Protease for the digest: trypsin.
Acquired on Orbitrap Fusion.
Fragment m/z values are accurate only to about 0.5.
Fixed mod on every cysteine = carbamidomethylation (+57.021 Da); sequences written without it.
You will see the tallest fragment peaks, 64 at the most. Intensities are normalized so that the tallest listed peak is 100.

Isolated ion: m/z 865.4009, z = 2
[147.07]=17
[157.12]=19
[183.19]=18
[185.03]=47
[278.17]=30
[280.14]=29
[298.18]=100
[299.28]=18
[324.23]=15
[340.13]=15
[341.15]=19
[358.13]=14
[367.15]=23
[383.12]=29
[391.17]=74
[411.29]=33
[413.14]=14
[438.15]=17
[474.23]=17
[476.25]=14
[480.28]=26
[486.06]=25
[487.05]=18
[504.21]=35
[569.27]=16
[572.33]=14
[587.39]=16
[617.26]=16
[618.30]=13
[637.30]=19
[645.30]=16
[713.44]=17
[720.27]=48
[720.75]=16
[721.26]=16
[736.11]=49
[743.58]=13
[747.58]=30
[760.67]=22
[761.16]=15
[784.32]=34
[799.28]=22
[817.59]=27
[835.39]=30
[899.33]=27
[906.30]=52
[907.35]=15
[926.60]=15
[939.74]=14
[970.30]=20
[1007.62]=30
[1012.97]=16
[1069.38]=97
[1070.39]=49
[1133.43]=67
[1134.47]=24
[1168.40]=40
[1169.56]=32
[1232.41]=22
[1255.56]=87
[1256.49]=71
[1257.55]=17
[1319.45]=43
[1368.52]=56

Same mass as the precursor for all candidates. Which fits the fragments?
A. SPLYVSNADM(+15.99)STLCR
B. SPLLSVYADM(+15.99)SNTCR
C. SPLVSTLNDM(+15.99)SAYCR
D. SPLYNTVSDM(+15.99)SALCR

Answer: B

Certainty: high
Explained peaks: 157.12 [a2 or y1-H2O], 185.03 [b2], 280.14 [b3-H2O], 298.18 [b3], 411.29 [b4], 480.28 [b5-H2O], 569.27 [a6], 637.30 [y5], 784.32 [y6], 899.33 [y7], 970.30 [y8], 1133.43 [y9], 1134.47 [y9 isotope], 1232.41 [y10], 1319.45 [y11]